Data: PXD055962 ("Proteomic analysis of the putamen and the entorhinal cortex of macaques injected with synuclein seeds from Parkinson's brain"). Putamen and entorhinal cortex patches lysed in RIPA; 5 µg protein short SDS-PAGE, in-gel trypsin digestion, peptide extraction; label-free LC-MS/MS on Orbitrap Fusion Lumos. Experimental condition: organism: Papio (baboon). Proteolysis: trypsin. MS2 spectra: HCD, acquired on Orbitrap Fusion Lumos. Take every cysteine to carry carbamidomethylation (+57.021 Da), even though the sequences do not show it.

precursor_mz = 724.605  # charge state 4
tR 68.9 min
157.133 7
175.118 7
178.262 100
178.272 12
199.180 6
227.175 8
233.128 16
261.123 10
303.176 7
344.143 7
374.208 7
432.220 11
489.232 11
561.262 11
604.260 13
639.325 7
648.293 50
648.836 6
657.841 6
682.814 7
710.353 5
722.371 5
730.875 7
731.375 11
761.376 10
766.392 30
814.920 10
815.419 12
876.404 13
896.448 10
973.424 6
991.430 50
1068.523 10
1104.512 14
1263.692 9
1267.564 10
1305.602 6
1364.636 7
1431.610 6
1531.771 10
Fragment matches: 175.118 [y1+ +R] | 303.176 [y2+ +Q] | 432.220 [y3+ +E] | 561.262 [y4+ +E] | 648.293 [y5+ +S] | 761.376 [y6+ +L] | 876.404 [y7+ +D] | 991.430 [y8+ +D] | 1104.512 [y9+ +I] | 1364.636 [y11+ +PY] | 682.814 [y11++] | 227.175 [b2+ +II] | 730.875 [b12++] | 1531.771 [b13+ +A] | 766.392 [b13++] | 814.920 [b14++ +P] | 896.448 [b15++ +Y] | 973.424 [y8-H2O+] | 199.180 [a2+] | 233.128 [internal PY-CO] | 261.123 [internal PY] | 344.143 [internal IDD] | 374.208 [internal PYI] | 489.232 [internal PYID] | 604.260 [internal PYIDD] | 731.375 [b12++ 13C] | 815.419 [b14++ 13C]
Call: IIKDHLFEESTFAPYIDDLSEEQR
Confidence: 99%
Modified residues: none
Formula: C130H195N31O44
Calculated mass: 2894.3974 Da
Explained intensity: 66%
Bonds covered: 13 of 23
Source protein: Reticulon (RTN1, A0A096NVF6)
Neutral mass: 2894.391 Da
Residues the ladder does not order: K3-F12